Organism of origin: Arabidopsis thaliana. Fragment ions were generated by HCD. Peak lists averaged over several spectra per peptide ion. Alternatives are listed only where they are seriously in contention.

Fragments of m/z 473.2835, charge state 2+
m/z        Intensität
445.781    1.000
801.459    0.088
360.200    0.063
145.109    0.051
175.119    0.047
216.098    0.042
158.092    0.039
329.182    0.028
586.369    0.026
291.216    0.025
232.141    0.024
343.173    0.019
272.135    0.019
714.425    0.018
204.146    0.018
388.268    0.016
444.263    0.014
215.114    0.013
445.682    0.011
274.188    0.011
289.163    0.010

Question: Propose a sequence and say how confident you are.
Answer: [+144.1021]-SQILAGGR 99%

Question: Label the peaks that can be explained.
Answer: 175.119 -> y_1; 289.163 -> y_3; 232.141 -> b_1; 360.200 -> b_2; 586.369 -> b_4; 714.425 -> b_6; 158.092 -> y_1-NH3; 215.114 -> y_2-NH3; 272.135 -> y_3-NH3; 343.173 -> b_2-NH3; 204.146 -> a_1; 145.109 -> whole tag

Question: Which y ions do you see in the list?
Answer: y1 and y3.

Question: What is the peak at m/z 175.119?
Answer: The ion observed at m/z 175.119 is y_1. It represents the last residue (R), charge 1+.